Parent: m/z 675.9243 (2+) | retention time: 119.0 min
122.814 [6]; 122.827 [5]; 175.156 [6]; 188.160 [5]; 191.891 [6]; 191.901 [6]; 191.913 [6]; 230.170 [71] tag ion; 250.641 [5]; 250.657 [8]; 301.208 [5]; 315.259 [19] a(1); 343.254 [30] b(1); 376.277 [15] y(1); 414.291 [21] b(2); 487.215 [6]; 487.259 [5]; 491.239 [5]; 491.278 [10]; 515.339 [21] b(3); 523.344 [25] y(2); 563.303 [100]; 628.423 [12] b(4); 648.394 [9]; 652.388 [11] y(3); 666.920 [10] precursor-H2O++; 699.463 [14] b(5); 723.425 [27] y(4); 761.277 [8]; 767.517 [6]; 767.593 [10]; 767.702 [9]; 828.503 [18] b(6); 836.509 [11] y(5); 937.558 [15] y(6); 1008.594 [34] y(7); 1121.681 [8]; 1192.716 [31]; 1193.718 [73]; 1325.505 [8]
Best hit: (tmt)-IATIAEFK(tmt)
Match probability: 99%
Alternative assignments: -
Modified residues: a TMT 6/10/11-plex tag on the N-terminus and a TMT 6/10/11-plex tag on K8; Formula: C58[13C]8H109N11[15N]2O16; Precursor error: +1.2 ppm; Intensity explained: 50%; Bond coverage: 7 of 7; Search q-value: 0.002; Observed mass: 1349.834 Da; Residues whose order the peaks leave open: none

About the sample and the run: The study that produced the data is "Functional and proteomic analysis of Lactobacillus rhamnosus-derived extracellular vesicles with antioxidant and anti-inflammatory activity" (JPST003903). organism=Lacticaseibacillus rhamnosus. Experimental condition: strain: BS-Pro-8 (KCTC 15876BP); material: bacterial vesicles (extracellular vesicles and cell-derived vesicles, pooled); method: TMT 6-plex, nano-LC C18, Orbitrap Exploris 480; tmt channels: extracellular vesicles and cell-derived vesicles. Digest: trypsin. Fragmentation by HCD.